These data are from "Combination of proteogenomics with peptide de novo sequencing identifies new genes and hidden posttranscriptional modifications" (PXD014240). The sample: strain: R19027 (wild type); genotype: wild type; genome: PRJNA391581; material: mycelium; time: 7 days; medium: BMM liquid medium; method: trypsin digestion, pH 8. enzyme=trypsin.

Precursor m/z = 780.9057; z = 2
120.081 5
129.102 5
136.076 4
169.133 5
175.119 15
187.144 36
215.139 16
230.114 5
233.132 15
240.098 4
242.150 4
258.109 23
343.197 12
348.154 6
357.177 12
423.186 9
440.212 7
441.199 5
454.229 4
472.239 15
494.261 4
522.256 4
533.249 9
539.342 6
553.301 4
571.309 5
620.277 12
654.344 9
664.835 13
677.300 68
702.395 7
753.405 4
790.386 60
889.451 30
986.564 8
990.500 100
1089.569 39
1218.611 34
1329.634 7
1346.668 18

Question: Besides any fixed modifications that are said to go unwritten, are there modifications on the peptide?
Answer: No.

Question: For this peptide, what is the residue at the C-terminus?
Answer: Arginine (R).

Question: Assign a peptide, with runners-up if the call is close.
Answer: TIQEVTVLGSGWDR, 99%

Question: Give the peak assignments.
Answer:
175.119	y1 +R
533.249	y4 +GWD
620.277	y5 +S
677.300	y6 +G
790.386	y7 +L
889.451	y8 +V
990.500	y9 +T
1089.569	y10 +V
1218.611	y11 +E
1346.668	y12 +Q
215.139	b2 +TI
343.197	b3 +Q
472.239	b4 +E
571.309	b5 +V
1329.634	y12-NH3
664.835	y12-H2O 2+
454.229	b4-H2O
553.301	b5-H2O
654.344	b6-H2O
187.144	a2
230.114	int QE-CO
240.098	int QE-H2O
242.150	int IQ
258.109	int QE
357.177	int QEV

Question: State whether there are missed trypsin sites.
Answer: None were missed.

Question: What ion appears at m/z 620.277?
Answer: The peak at m/z 620.277 is the ion y5, which here means the last 5 residues (SGWDR), charge 1+.

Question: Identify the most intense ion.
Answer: m/z 990.500 is labelled y9, which refers to the last 9 residues (TVLGSGWDR), charge 1+.